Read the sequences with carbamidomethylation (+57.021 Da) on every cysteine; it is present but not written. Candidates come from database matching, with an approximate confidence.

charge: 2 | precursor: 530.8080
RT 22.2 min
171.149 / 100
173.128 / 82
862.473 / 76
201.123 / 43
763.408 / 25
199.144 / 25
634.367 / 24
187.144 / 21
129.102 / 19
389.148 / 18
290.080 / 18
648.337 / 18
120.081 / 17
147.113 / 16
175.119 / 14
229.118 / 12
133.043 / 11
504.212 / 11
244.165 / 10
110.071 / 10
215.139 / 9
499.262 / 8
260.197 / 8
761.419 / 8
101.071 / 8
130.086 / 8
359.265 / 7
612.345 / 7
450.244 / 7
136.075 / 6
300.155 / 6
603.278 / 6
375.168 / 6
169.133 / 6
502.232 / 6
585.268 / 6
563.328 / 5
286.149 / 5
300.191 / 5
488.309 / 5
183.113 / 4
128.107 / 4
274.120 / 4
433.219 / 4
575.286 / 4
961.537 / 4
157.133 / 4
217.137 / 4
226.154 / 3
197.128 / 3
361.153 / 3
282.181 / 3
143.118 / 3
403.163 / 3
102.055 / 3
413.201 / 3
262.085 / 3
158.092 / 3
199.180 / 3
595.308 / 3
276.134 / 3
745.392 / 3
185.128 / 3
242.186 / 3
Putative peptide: VVTLCEVLK
Confidence: 0.99
Mods: only the fixed ones; Molecular formula: C47H85N11O14S; Backbone bonds with an ion: 8 of 8; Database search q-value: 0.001; Source protein: NACHT, LRR and PYD domains-containing protein 3 (Nlrp3, Q8R4B8); Termini: one end was not made by the enzyme; Order not shown by the fragments: none
Assignments: 102.055 = imm E | 129.102 = y1-H2O | 130.086 = y1-NH3 | 133.043 = imm C(cam) | 147.113 = y1 | 171.149 = a2 | 199.144 = b2 | 242.186 = y2-H2O | 260.197 = y2 | 282.181 = b3-H2O | 300.191 = b3 | 359.265 = y3 | 375.168 = int. TLC | 389.148 = int. CEV | 403.163 = int. LCE | 488.309 = y4 | 502.232 = int. LCEV | 504.212 = int. TLCE | 648.337 = y5 | 761.419 = y6 | 862.473 = y7 | 961.537 = y8

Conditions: Species: Mus musculus. Digestion enzyme: trypsin. Instrument and fragmentation method: Q Exactive HF, HCD.